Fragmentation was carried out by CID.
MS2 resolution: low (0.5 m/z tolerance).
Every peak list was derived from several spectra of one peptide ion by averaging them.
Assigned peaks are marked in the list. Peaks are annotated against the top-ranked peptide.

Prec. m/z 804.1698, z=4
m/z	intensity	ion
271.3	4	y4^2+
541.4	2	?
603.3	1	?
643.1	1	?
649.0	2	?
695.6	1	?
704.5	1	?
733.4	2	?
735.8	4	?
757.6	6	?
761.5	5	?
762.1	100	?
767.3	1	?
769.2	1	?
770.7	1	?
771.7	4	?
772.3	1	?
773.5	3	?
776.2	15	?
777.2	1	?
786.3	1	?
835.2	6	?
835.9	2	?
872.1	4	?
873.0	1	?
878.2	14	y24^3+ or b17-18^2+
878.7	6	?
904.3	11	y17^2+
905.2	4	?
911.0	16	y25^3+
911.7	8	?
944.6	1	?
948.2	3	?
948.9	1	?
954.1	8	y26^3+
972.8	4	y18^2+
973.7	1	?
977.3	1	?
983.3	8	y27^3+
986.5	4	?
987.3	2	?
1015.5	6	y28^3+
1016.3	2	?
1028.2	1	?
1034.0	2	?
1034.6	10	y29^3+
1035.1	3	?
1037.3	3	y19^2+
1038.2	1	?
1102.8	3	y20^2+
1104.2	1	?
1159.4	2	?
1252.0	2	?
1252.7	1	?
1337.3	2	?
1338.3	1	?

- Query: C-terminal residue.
  The residue is arginine (R).

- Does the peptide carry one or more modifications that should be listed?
  No reportable modification.

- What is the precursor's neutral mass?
  3212.650 Da = 4 × (m/z − 1.00728).

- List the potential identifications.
  IGPSEVENALMEHPAVVETAVISSPDPIRR, 0.99

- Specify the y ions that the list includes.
  y4, y17, y18, y19, y20, y25, y26, y27, y28 and y29.